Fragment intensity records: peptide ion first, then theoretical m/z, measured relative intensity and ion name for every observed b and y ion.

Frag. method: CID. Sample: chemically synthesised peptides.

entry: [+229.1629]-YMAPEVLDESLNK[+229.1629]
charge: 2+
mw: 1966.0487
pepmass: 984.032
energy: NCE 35
# m/z (Th)	height (%)	annotation
376.276	7	y1
393.234	31	b1
490.319	12	y2
524.274	53	b2
595.311	68	b3
603.403	6	y3
686.880	2	y10^2
690.435	27	y4
692.364	1	b4
819.477	51	y5
821.406	26	b5
920.475	18	b6
934.504	23	y6
1033.559	11	b7
1047.588	21	y7
1146.657	16	y8
1148.586	39	b8
1275.699	3	y9
1277.629	18	b9
1364.661	4	b10
1372.752	100	y10
1443.789	22	y11
1477.745	4	b11
1574.830	17	y12
1591.787	6	b12
$$$$

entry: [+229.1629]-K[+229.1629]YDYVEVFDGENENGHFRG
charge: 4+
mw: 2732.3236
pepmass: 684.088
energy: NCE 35
# m/z (Th)	height (%)	annotation
229.782	4	y6^3
232.140	2	y2
258.638	2	y4^2
287.148	3	y5^2
294.218	1	b1^2
344.170	5	y6^2
353.825	2	y9^3
372.832	1	y10^3
375.749	2	b2^2
379.209	11	y3
408.691	3	y7^2
433.263	28	b3^2
460.197	1	y12^3
465.712	6	y8^2
514.794	8	b4^2
516.268	8	y4
530.234	3	y9^2
536.234	3	y14^3
558.745	10	y10^2
564.329	18	b5^2
569.257	2	y15^3
573.289	17	y5
587.428	6	b1
616.258	7	y11^2
623.611	2	y16^3
628.850	100	b6^2
661.954	30	y17^3
687.332	2	y6
689.792	1	y12^2
716.308	1	y18^3
739.326	3	y13^2
751.918	23	b8^2
785.715	11	b16^3
803.848	2	y14^2
809.432	62	b9^2
816.375	12	y7
834.737	1	b17^3
837.943	13	b10^2
853.382	6	y15^2
865.518	4	b3
886.771	2	b18^3
902.464	31	b11^2
930.418	9	y8
934.914	8	y16^2
959.485	8	b12^2
1024.007	3	b13^2
1059.460	1	y9
1081.028	1	b14^2
1109.539	3	b15^2
1116.482	3	y10
1127.650	1	b5
1231.509	2	y11
1256.693	2	b6
1378.577	1	y12
$$$$

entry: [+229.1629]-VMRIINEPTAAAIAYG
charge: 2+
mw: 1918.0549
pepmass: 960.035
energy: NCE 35
# m/z (Th)	height (%)	annotation
642.371	2	b9^2
677.889	10	b10^2
713.408	37	b11^2
729.464	1	b4
730.399	1	y14^2
748.926	100	b12^2
805.469	68	b13^2
834.436	2	y9
840.987	95	b14^2
842.548	6	b5
922.519	27	b15^2
1085.634	12	b7
1283.734	1	b9
1354.771	2	b10
1425.809	3	b11
1496.846	5	b12
1609.930	2	b13
$$$$

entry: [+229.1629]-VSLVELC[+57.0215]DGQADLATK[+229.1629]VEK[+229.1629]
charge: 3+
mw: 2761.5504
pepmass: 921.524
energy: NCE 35
# m/z (Th)	height (%)	annotation
329.239	4	b1
376.276	26	y1
416.271	6	b2
481.326	6	y4^2
505.318	9	y2
529.355	15	b3
531.850	8	y5^2
567.368	9	y6^2
604.387	13	y3
623.910	34	y7^2
628.423	19	b4
681.424	6	y8^2
716.942	8	y9^2
757.466	19	b5
780.972	4	y10^2
809.482	100	y11^2
866.996	19	y12^2
870.550	58	b6
947.011	13	y13^2
961.645	15	y4
1003.553	11	y14^2
1030.580	9	b7
1062.692	8	y5
1068.075	8	y15^2
1080.093	9	b16^2
1117.609	11	y16^2
1129.627	11	b17^2
1133.729	6	y6
1145.607	40	b8
1174.151	6	y17^2
1194.148	28	b18^2
1202.629	4	b9
1217.667	19	y18^2
1246.813	8	y7
1361.840	4	y8
1516.751	11	b12
$$$$

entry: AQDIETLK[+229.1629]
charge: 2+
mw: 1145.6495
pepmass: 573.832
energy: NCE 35
# m/z (Th)	height (%)	annotation
200.103	7	b2
315.130	18	b3
376.276	100	y1
428.214	20	b4
474.284	4	y6^2
489.360	28	y2
538.313	3	y7^2
557.257	24	b5
590.407	41	y3
658.304	13	b6
719.450	52	y4
771.388	30	b7
832.534	9	y5
947.561	21	y6
$$$$

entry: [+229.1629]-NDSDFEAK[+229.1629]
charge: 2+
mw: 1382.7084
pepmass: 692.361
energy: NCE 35
# m/z (Th)	height (%)	annotation
344.213	9	b1
362.216	3	y4^2
376.276	25	y1
447.313	36	y2
459.240	49	b2
546.272	5	b3
576.355	8	y3
661.299	100	b4
723.424	73	y4
808.367	9	b5
838.451	7	y5
925.483	45	y6
937.410	31	b6
1008.447	19	b7
1040.510	9	y7
$$$$

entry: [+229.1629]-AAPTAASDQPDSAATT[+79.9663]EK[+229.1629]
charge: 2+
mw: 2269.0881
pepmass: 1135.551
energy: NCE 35
# m/z (Th)	height (%)	annotation
372.244	7	b2
376.276	11	y1
505.318	24	y2
570.345	6	b4
641.382	12	b5
686.332	2	y3
712.419	13	b6
736.329	2	y11^2
779.845	1	y12^2
787.380	3	y4
799.451	7	b7
858.417	6	y5
901.406	4	y15^2
914.478	100	b8
929.454	5	y6
949.933	2	y16^2
985.451	4	y17^2
1016.486	29	y7
1042.537	40	b9
1228.566	16	y9
1254.616	51	b11
1341.648	4	b12
1356.625	3	y10
1412.686	10	b13
1471.651	2	y11
1483.723	8	b14
1558.683	6	y12
1584.770	5	b15
1629.721	5	y13
1700.758	2	y14
1801.805	3	y15
1894.827	3	b17
1898.858	6	y16
1969.895	2	y17
$$$$

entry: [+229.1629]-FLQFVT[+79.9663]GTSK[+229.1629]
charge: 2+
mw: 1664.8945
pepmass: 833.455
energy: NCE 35
# m/z (Th)	height (%)	annotation
376.276	17	y1
377.239	16	b1
463.308	13	y2
490.323	18	b2
564.355	5	y3
588.797	1	y8^2
618.381	27	b3
621.377	100	y4
765.450	27	b4
802.391	15	y5
864.518	29	b5
901.459	2	y6
1045.532	1	b6
1048.528	7	y7
1203.601	2	b8
1289.670	7	y9
1290.633	2	b9
$$$$

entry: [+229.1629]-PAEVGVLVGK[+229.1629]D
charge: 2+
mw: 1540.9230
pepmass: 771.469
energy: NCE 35
# m/z (Th)	height (%)	annotation
327.223	1	b1
380.742	1	y5^2
398.260	11	b2
430.276	2	y6^2
458.787	3	y7^2
491.303	14	y2
508.321	4	y8^2
527.303	56	b3
548.324	38	y3
572.842	3	y9^2
608.361	4	y10^2
626.371	37	b4
647.393	34	y4
683.393	31	b5
704.950	100	b10^2
760.477	38	y5
782.461	23	b6
859.545	14	y6
895.545	35	b7
916.567	53	y7
994.613	25	b8
1015.635	35	y8
1051.635	8	b9
1144.677	11	y9
1215.715	6	y10
$$$$

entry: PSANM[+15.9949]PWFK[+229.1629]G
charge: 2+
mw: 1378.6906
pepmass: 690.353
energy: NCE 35
# m/z (Th)	height (%)	annotation
370.172	4	b4
432.252	7	y5^2
433.297	15	y2
505.770	6	y6^2
517.208	11	b5
562.792	5	y7^2
580.366	19	y3
598.310	4	y8^2
614.260	3	b6
641.826	9	y9^2
652.837	36	b9^2
766.445	7	y4
800.340	1	b7
863.498	100	y5
947.408	4	b8
1010.533	7	y6
1124.576	3	y7
1195.613	1	y8
$$$$

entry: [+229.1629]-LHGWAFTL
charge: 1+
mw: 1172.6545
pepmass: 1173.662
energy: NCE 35
# m/z (Th)	height (%)	annotation
343.254	5	b1
480.313	26	b2
537.335	24	b3
637.334	3	y5
694.356	2	y6
723.414	63	b4
794.451	85	b5
831.415	42	y7
941.519	100	b6
1042.567	59	b7
$$$$